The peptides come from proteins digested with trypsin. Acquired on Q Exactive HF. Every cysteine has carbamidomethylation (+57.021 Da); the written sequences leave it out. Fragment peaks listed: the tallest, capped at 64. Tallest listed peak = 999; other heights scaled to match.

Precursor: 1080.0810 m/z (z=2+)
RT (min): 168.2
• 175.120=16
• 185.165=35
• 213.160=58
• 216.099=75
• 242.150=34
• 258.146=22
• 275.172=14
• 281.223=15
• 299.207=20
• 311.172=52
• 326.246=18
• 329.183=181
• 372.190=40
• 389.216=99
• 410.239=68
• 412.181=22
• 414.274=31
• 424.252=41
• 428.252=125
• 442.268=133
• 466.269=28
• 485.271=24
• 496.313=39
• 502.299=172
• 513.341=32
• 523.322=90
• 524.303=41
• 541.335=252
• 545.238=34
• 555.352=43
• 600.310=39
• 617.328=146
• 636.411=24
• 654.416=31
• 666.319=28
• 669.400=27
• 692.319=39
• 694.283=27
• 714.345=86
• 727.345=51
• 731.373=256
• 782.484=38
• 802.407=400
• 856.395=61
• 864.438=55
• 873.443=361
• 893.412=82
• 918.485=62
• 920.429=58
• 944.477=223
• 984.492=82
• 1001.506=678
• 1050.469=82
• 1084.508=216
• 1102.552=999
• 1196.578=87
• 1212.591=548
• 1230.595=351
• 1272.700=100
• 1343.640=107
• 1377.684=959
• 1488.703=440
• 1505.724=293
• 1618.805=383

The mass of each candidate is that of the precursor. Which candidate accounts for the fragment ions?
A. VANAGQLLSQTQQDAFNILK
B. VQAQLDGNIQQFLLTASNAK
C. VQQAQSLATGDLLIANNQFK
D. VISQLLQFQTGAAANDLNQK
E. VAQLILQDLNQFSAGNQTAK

D, that is, VISQLLQFQTGAAANDLNQK. Matching the b and y ions to the spectrum gives 0 for A, 0 for B, 1 for C, 19 for D and 0 for E.

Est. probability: 99%
Peaks accounted for: 275.172 -> y2, 389.216 -> y3, 502.299 -> y4, 617.328 -> y5, 731.373 -> y6, 802.407 -> y7, 873.443 -> y8, 944.477 -> y9, 1001.506 -> y10, 1102.552 -> y11, 1230.595 -> y12, 1377.684 -> y13, 1505.724 -> y14, 1618.805 -> y15, 213.160 -> b2, 428.252 -> b4, 541.335 -> b5, 654.416 -> b6, 782.484 -> b7, 258.146 -> y2-NH3, 372.190 -> y3-NH3, 485.271 -> y4-NH3, 714.345 -> y6-NH3, 1212.591 -> y12-H2O, 1488.703 -> y14-NH3, 410.239 -> b4-H2O, 523.322 -> b5-H2O, 524.303 -> b5-NH3, 636.411 -> b6-H2O, 185.165 -> a2, 513.341 -> a5, 216.099 -> internal SQ, 242.150 -> internal QL, 311.172 -> internal ISQ-H2O, 329.183 -> internal ISQ, 442.268 -> internal ISQL